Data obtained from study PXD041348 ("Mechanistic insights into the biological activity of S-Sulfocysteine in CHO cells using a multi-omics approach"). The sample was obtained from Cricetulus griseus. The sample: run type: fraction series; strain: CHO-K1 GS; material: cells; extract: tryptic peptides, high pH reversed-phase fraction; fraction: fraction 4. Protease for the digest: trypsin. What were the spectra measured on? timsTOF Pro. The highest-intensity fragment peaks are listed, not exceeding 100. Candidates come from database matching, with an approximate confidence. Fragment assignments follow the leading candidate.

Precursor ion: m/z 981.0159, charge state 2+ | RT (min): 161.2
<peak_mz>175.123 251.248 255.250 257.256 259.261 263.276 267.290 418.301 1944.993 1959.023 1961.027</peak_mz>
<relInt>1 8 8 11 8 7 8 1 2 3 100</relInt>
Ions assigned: 1961.027 [prec]; 418.301 [b1]
Ranking:
1. [TMTpro]-LLENMPMPWEQIR | 60%
2. anything else | 40%
Measured neutral mass: 1960.017 Da